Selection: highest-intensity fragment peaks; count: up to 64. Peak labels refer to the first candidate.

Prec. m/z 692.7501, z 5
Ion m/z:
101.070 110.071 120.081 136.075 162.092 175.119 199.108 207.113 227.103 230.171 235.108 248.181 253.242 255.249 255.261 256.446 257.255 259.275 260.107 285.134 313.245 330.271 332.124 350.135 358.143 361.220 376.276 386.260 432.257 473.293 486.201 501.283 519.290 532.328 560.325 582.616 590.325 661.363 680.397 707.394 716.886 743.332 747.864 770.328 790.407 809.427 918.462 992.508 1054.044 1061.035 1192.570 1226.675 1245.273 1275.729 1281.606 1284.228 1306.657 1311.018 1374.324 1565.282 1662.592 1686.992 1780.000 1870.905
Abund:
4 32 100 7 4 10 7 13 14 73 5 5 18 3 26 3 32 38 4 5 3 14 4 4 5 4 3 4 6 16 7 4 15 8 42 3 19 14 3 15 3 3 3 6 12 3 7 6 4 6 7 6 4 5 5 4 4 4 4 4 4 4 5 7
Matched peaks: y1 +R at 175.119, y3 +VS at 361.220, y4 +A at 432.257, y5 +S at 519.290, y6 +A at 590.325, y7 +A at 661.363, y8 +E at 790.407, y9 +Q at 918.462, y10 +K(+229.16) at 1275.729, y16(2+) at 992.508, y17(2+) +H at 1061.035, b2 +FS at 235.108, b3 +D at 350.135, b4 +K(+229.16) at 707.394, y5-H2O at 501.283, b3-H2O at 332.124, a2 at 207.113, internal PE-CO at 199.108, internal PE at 227.103, internal MQ at 260.107, internal FH at 285.134, internal PEM at 358.143, internal DK(+229.16) at 473.293, internal PEMQ at 486.201, internal SDK(+229.16) at 560.325, internal PEMQFH at 770.328, imm Q at 101.070, imm H at 110.071, imm F at 120.081, imm Y at 136.075, intact tag at 230.171
Sequence: FSDK(+229.16)PEMQFHLTDYTDK(+229.16)QEAASAVSR
Conf.: 99%
PTMs: a TMT 6/10/11-plex tag on K4 and a TMT 6/10/11-plex tag on K17; Intensity explained: 66%; Backbone bonds with an ion: 14 of 25; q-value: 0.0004; Source protein: VWFA domain-containing protein (MGAL_10B052808, A0A8B6CB10); Precursor neutral mass: 3458.714 Da

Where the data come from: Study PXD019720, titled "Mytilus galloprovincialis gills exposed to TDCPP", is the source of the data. The material is from Mytilus galloprovincialis. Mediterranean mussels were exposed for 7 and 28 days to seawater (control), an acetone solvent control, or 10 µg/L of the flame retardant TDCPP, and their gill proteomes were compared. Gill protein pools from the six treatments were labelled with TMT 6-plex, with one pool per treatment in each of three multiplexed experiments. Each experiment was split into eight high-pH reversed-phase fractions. Sample details: run type: fraction series; material: gills; mixed conditions: control, solvent control (acetone) and TDCPP 10 µg/L at 7 and 28 days; extract: high pH reversed-phase peptide fraction; fraction: fraction 7. Peptides were produced with trypsin as the protease. The spectra were recorded on LTQ Orbitrap Elite.